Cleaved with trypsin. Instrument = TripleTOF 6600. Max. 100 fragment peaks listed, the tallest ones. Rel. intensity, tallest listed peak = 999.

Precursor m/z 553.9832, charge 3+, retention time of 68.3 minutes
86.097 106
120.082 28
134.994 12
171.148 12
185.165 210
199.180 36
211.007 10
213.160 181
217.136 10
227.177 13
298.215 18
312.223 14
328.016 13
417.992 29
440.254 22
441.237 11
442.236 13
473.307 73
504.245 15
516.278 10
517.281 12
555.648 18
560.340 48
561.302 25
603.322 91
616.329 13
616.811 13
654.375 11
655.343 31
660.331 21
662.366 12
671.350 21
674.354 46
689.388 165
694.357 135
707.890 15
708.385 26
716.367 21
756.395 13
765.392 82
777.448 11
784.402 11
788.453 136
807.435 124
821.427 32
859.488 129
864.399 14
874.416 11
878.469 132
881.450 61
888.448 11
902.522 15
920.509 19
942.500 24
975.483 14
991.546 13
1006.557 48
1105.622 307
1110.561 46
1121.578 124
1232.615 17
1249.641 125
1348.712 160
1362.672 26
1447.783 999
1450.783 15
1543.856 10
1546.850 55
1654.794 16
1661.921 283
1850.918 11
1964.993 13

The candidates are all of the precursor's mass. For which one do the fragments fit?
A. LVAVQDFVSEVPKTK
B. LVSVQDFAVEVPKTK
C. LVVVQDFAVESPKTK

C, LVVVQDFAVESPKTK. How many b and y ions does each candidate match? 5 for A, 4 for B and 15 for C.

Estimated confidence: 0.99
Identified fragments:
* 473.307 = y4
* 560.340 = y5 +S
* 689.388 = y6 +E
* 788.453 = y7 +V
* 859.488 = y8 +A
* 1006.557 = y9 +F
* 1121.578 = y10 +D
* 561.302 = y10++
* 1249.641 = y11 +Q
* 1348.712 = y12 +V
* 1447.783 = y13 +V
* 1546.850 = y14 +V
* 213.160 = b2 +LV
* 312.223 = b3 +V
* 654.375 = b6 +VQD
* 1232.615 = y11-NH3
* 616.329 = y11-H2O++
* 616.811 = y11-NH3++
* 185.165 = a2
* 298.215 = int(VVV)
* 86.097 = immonium L/I
* 120.082 = immonium F